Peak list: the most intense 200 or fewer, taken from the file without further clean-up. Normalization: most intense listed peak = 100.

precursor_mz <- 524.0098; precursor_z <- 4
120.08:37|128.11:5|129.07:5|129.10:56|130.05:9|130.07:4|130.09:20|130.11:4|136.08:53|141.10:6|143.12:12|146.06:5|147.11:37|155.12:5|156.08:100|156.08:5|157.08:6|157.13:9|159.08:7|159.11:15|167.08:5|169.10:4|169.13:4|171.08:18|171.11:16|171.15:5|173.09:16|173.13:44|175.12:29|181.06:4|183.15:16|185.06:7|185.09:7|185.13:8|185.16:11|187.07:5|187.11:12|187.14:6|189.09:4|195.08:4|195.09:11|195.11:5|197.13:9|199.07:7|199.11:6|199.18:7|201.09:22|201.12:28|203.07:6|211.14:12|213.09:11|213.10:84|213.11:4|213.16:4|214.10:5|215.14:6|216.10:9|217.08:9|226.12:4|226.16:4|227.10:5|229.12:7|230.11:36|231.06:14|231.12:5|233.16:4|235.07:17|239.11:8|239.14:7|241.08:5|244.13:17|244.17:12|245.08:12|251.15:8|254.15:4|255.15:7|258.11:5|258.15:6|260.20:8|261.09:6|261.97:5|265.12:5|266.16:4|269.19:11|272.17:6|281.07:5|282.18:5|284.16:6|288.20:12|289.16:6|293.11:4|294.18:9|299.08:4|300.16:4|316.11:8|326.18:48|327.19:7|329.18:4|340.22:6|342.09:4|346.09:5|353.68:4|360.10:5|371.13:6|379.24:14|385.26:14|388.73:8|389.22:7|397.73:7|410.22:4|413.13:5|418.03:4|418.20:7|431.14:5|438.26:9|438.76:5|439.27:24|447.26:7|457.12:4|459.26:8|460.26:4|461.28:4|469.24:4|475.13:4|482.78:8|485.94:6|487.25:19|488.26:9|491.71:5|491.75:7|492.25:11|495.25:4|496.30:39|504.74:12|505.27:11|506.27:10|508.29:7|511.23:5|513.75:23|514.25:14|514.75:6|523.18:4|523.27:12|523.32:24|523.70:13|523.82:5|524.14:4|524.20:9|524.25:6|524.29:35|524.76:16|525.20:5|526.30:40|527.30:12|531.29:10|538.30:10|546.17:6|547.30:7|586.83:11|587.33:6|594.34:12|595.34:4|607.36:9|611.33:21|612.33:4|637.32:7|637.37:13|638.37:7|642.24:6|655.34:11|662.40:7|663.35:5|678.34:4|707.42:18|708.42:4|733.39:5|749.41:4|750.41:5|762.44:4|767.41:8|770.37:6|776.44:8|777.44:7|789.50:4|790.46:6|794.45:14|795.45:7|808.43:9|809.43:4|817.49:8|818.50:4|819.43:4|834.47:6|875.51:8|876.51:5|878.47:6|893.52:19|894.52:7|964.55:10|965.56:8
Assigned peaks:
y1 156.08
y2 213.10
y3 326.18
y4 439.27
y5 526.30
y6 655.34
y7 770.37
b2 266.16
b3 379.24
b5 594.34
b6 707.42
b7 794.45
b7^2 397.73
b8 893.52
b8^2 447.26
b9 964.55
b9^2 482.78
b10^2 547.30
y2-H2O 195.09
y5-H2O 508.29
y9-H2O^2 491.71
b5-NH3^2 289.16
b7-H2O 776.44
b7-H2O^2 388.73
b8-H2O 875.51
b8-H2O^2 438.26
b10-H2O^2 538.30
SVA internal 258.15
VAE internal 300.16
AED internal 316.11
ISQ internal 329.18
EDD-H2O internal 342.09
DDD internal 346.09
EDD internal 360.10
AEDD internal 431.14
EDDD internal 475.13
y1 13C 157.08
y2 13C 214.10
y3 13C 327.19
b7-H2O^2 13C 389.22
b8-H2O^2 13C 438.76
y5 13C 527.30
b5 13C 595.34
b6 13C 708.42
b7-H2O 13C 777.44
b7 13C 795.45
b8-H2O 13C 876.51
b8 13C 894.52
b9 13C 965.56
Best match: KHISQISVAEDDDESLLGH - 99%
Modified residues: none | Elemental formula: C88H141N25O34 | Matched intensity: 30% | Bond coverage: 15 of 18 | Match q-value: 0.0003 | Source protein: Adenosine 5'-monophosphoramidase HINT1 (HINT1, P49773) | Position in protein: 58-76 | Species: Homo sapiens | Order not fixed by the main ion series: K1-H2, S4-Q5

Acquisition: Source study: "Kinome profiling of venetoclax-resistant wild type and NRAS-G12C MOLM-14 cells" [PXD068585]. Biological source: Homo sapiens. Conditions of this sample: strain: MOLM-14; material: cells; genotype: NRAS G12C; extract: multiplexed kinase inhibitor bead enrichment. Proteolysis was carried out with trypsin. Instrument used: Q Exactive HF. Fragmentation used: HCD.